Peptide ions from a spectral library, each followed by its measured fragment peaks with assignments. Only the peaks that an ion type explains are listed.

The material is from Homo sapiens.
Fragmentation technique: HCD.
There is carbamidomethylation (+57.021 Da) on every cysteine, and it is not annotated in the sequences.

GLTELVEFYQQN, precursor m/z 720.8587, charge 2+
120.082|21 [immonium F]
133.062|97 [y1]
136.077|79 [immonium Y]
143.119|30 [a2]
171.114|22 [b2]
213.088|19 [internal TE-H2O]
229.120|15 [internal VE]
231.098|35 [internal TE]
243.111|95 [y2-H2O]
244.094|78 [y2-NH3]
254.152|39 [b3-H2O]
257.127|38 [internal QQ]
261.121|100 [y2]
272.163|41 [b3]
277.120|20 [internal EF]
283.148|17 [internal FY-CO]
292.132|82 [internal YQ]
311.143|19 [internal FY]
326.173|13 [internal LTE-H2O]
344.185|41 [internal LTE]
371.170|62 [y3-H2O]
372.154|61 [y3-NH3]
383.196|66 [b4-H2O]
389.181|40 [y3]
401.207|42 [b4]
420.191|33 [internal YQQ]
439.201|32 [internal FYQ]
486.296|23 [a5]
496.281|47 [b5-H2O]
514.292|45 [b5]
535.220|34 [y4-NH3]
552.248|29 [y4]
567.261|18 [internal FYQQ]
585.367|18 [a6]
595.351|40 [b6-H2O]
613.360|26 [b6]
699.321|19 [y5]
724.401|16 [b7-H2O]
871.471|17 [b8-H2O]
Conf.: 0.99

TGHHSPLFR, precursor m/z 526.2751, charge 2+
110.071|63 [immonium H]
120.081|3 [immonium F]
158.092|3 [y1-NH3]
167.093|2 [internal GH-CO]
175.119|17 [y1]
183.149|1 [internal PL-CO]
195.088|5 [internal GH]
211.144|2 [internal PL]
225.098|9 [internal HS]
247.130|5 [internal HH-CO]
268.140|3 [a3]
275.125|12 [internal HH]
278.124|22 [b3-H2O]
296.135|45 [b3]
298.176|2 [internal SPL]
305.160|5 [y2-NH3]
322.187|3 [y2]
362.155|1 [internal HHS]
369.705|12 [y6-H2O²⁺]
378.710|18 [y6²⁺]
405.199|14 [a4]
415.183|2 [b4-H2O]
433.193|9 [b4]
438.235|9 [y7-H2O²⁺]
445.246|1 [internal SPLF]
447.240|30 [y7²⁺]
475.751|5 [y8²⁺]
492.231|2 [a5]
502.214|4 [b5-H2O]
515.297|6 [y4-NH3]
517.270|18 [precursor-H2O²⁺]
520.226|8 [b5]
532.324|43 [y4]
601.344|4 [y5-H2O]
602.332|4 [y5-NH3]
619.355|85 [y5]
730.363|2 [b7]
738.403|11 [y6-H2O]
756.414|100 [y6]
877.432|1 [b8]
893.475|2 [y7]
Conf.: 0.99

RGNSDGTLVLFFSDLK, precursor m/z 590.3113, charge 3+
120.081|31 [immonium F]
129.102|8 [y1-H2O]
130.086|4 [y1-NH3]
147.112|7 [y1]
185.164|7 [internal LV-CO]
213.160|4 [internal LV]
260.196|19 [y2]
335.647|6 [b7-H2O²⁺]
350.132|5 [internal FSD]
375.222|9 [y3]
392.191|9 [b8-H2O²⁺]
462.253|21 [y4]
530.228|9 [b5]
587.249|9 [b6]
609.320|45 [y5]
660.305|7 [a7]
670.287|33 [b7-H2O]
688.297|54 [b7]
756.389|75 [y6]
773.387|18 [a8]
801.382|100 [b8]
869.478|51 [y7]
872.460|16 [a9]
900.452|56 [b9]
968.553|19 [y8]
1013.545|17 [b10]
Conf.: 0.99

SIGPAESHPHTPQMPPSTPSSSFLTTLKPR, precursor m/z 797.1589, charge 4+
226.118|14 [internal PQ]
235.118|6 [internal HP]
258.145|6 [b3]
272.172|12 [y2]
400.266|10 [y3]
513.349|10 [y4]
572.649|38 [y16³⁺]
614.396|17 [y5]
667.381|16 [y12²⁺]
667.878|16 [y12²⁺ isotope]
670.323|13 [b13²⁺]
715.445|39 [y6]
735.845|9 [b14²⁺]
736.344|9 [b14²⁺ isotope]
747.125|6 [y28⁴⁺]
747.378|11 [y28⁴⁺ isotope]
747.627|9 [y28⁴⁺ 2nd isotope]
809.946|23 [y15²⁺]
828.532|18 [y7]
849.463|8 [y16-H2O²⁺]
849.968|10 [y16-NH3²⁺]
858.470|100 [y16²⁺]
923.986|9 [y17²⁺]
924.489|13 [y17²⁺ isotope]
975.604|7 [y8]
995.836|8 [y28³⁺]
996.170|15 [y28³⁺ isotope]
1062.622|6 [y9]
1097.509|6 [b22-NH3²⁺]
1114.529|9 [b11]
1236.681|6 [y11]
1333.748|33 [y12]
1470.678|15 [b14]
1618.877|10 [y15]
1715.932|6 [y16]
Conf.: 0.99